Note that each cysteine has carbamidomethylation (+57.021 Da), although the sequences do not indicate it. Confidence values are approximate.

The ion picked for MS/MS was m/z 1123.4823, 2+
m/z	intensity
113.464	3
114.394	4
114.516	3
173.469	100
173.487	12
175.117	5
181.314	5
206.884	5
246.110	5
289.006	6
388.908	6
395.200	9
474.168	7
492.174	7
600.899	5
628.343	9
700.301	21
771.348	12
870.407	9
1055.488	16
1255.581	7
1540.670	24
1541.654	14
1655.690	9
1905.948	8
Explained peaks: 175.117 -> y1 +R | 395.200 -> y3 +GY | 700.301 -> y6 +SSM | 870.407 -> y8 +AV | 1055.488 -> y10 +GQ | 1540.670 -> y14 | 1655.690 -> y15 +D | 492.174 -> b5 | 474.168 -> b5-H2O
Candidate sequences:
* DMSGTVDPQEMGQAVSSMGYR (highly likely, 90%)
Formula: C90H144N26O35S3
Calculated monoisotopic mass: 2244.9450 Da
Precursor mass error: +2.3 ppm
Matched intensity: 34%
Order not shown by the fragments: D1-T5, P8-M11, G12-Q13, A14-V15, S16-M18, G19-Y20

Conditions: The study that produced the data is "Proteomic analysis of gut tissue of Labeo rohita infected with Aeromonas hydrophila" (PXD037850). Sample from Labeo rohita. Experimental condition: material: intestine tissue; treatment: vehicle (PBS injection); time: 48 hours post infection. enzyme=trypsin. Acquisition details: instrument Orbitrap Fusion, fragmentation HCD.